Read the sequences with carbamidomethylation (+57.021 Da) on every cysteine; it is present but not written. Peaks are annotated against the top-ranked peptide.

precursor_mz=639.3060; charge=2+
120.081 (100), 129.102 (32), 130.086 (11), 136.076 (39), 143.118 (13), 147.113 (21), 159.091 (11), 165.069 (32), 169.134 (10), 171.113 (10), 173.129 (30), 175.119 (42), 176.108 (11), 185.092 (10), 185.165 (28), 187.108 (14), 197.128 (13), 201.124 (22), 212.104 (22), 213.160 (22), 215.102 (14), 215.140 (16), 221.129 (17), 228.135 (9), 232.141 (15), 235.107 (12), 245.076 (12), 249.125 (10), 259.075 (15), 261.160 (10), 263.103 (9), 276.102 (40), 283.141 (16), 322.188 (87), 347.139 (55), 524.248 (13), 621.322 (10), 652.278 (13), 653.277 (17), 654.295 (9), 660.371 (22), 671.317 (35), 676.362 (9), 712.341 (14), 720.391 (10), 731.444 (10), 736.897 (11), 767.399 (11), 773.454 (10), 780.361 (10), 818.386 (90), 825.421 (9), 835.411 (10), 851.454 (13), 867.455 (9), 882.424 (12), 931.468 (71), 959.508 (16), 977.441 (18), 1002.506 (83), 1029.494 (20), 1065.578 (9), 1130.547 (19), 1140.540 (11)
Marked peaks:
- immonium F, 120.081
- y6, 818.386
- y2, 322.188
- y8, 1002.506
- y7, 931.468
- b3, 347.139
- y1, 175.119
- b2, 276.102
- y5, 671.317
- b2-CH4SO, 212.104
- b3-CH4SO, 283.141
- b2-NH3, 259.075
- y4, 524.248
- internal-FS, 235.107
- internal-IF, 261.160
- y5-NH3, 654.295
- internal-DF, 263.103
Peptide candidates: {"M(+15.99)QAIFFSDFR": "99%"}
Formula: C59H84N14O16S | Theoretical neutral mass: 1276.5910 Da | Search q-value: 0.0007 | Neutral mass: 1276.597 Da | Order not shown by the fragments: M1-Q2, S7-D8

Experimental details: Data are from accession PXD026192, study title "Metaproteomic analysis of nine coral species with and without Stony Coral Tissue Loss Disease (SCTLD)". Sample details: organism: Colpophyllia natans; material: coral nubbin (tissue with skeleton). Protease for the digest: trypsin. MS instrument: Orbitrap Fusion Lumos.